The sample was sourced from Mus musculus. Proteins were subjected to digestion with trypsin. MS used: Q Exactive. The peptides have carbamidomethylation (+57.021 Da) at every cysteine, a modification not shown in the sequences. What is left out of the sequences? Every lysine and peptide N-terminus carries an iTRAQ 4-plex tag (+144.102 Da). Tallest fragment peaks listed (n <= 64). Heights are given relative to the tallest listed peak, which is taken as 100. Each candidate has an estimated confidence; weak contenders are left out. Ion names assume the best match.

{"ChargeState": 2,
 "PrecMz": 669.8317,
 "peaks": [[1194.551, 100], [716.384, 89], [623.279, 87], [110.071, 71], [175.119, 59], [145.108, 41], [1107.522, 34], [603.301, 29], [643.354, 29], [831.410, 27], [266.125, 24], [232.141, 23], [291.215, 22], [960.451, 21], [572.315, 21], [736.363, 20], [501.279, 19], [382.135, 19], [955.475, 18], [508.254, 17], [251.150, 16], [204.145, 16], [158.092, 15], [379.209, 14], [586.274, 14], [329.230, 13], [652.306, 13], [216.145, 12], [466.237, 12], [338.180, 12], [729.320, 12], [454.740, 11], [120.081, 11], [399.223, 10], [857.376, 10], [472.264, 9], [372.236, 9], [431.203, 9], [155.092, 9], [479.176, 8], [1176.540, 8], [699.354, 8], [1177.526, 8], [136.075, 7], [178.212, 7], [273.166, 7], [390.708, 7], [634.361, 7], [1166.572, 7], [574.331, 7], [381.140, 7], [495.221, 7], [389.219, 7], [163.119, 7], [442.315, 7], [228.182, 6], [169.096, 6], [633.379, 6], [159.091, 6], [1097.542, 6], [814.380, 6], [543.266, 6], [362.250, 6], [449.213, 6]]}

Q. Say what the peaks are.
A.
- 716.384: y5
- 623.279: b4
- 110.071: Imm-H
- 175.119: y1
- 145.108: tag ion
- 1107.522: y8
- 603.301: y4
- 831.410: y6
- 266.125: int HQ
- 232.141: b1
- 960.451: y7
- 736.363: b5
- 508.254: b3
- 251.150: int IH
- 204.145: a1
- 158.092: y1-NH3
- 379.209: b2
- 586.274: y4-NH3
- 466.237: y3
- 338.180: y2
- 120.081: Imm-F
- 699.354: y5-NH3
- 136.075: Imm-Y
- 495.221: int EDIH
- 814.380: y6-NH3
- 449.213: y3-NH3

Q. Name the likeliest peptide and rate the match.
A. {"SFEDIHQYR": "99%"}

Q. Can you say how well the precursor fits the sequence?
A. Calculation gives m/z 669.8316, hence an error of +0.2 ppm.

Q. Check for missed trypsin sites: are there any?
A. Count: 0.